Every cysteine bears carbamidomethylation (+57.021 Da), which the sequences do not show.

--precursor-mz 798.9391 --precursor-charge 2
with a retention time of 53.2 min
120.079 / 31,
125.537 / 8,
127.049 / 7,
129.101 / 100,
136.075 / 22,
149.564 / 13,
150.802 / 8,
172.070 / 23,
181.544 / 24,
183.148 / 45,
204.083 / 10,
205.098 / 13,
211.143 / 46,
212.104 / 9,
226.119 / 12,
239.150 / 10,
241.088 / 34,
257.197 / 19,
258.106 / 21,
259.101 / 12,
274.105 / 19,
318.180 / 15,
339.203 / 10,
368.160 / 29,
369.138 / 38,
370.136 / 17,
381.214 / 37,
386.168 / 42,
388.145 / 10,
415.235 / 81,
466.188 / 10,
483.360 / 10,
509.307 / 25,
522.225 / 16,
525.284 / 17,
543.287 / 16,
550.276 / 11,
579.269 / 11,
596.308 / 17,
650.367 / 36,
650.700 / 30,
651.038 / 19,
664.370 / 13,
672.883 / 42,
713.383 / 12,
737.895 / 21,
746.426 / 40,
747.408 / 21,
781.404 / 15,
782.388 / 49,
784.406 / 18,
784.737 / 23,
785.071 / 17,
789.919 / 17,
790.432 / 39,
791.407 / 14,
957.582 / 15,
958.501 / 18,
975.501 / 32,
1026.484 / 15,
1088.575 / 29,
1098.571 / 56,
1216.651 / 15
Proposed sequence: NGSEFAQKLLKKFS (prob. 99%)
Share of listed intensity explained: 28%; Source protein: Extracellular glycoprotein lacritin (LACRT, Q9GZZ8); Neutral mass: 1595.864 Da; Stretches of unproven order: N1-G2, F5-L9
Marked peaks:
| m/z | ion |
|---|---|
| 381.214 | y3 |
| 509.307 | y4 |
| 172.070 | b2 |
| 259.101 | b3 |
| 388.145 | b4 |
| 975.501 | b9 |
| 1088.575 | b10 |
| 1216.651 | b11 |
| 672.883 | b12 2+ |
| 746.426 | b13 2+ |
| 241.088 | b3-H2O |
| 370.136 | b4-H2O |
| 664.370 | b12-NH3 2+ |
| 737.895 | b13-NH3 2+ |
| 790.432 | precursor-NH3 2+ |
| 120.079 | immonium F |

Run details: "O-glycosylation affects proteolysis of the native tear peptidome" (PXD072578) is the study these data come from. The origin of the sample is Homo sapiens. Sample details: material: tear fluid; extract: endogenous peptides (10 kDa filtrate). The experiment did not involve protease digestion of the sample. Run on Orbitrap Eclipse, fragmented with HCD.